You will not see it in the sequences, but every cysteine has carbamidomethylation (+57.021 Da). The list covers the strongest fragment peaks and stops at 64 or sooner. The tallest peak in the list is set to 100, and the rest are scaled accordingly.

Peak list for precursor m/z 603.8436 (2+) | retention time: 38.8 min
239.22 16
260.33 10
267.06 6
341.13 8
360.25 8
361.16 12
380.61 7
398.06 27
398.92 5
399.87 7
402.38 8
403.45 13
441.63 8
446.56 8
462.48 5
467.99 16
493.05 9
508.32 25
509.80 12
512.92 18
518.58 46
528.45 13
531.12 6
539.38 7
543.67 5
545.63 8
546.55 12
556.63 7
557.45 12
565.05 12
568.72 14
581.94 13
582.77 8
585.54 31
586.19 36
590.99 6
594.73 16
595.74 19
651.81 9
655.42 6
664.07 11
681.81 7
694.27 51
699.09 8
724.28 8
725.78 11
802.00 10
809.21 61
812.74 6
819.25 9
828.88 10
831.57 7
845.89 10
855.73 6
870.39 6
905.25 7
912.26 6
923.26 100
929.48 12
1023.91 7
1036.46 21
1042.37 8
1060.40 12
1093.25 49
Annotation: y8 at 923.26; y7 at 809.21; y6 at 694.27; y10 at 1093.25; y9(2+) at 518.58; b4 at 398.06; y4 at 508.32; y9 at 1036.46; b5 at 512.92; precursor-H2O(2+) at 594.73; y3 at 361.16; b10 at 1060.40; b7 at 699.09; b10-H2O at 1042.37; y8-H2O at 905.25; b4+i at 398.92
Sequence: IGLNDSVFTIK, 0.99
Modified residues: none
Molecular formula: C55H91N13O17
Matched intensity: 49%
Cleavages seen: 8 of 10
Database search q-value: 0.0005
Organism: Trichococcus patagoniensis
Residues whose order the peaks leave open: S6-V7, T9-I10

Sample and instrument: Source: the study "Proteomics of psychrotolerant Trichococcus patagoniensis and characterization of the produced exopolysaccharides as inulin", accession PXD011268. The sample derives from Trichococcus patagoniensis. Digest: trypsin. Instrument: LTQ Orbitrap (fragmentation by CID). Fragments were measured at unit resolution, so match them within 0.5 m/z.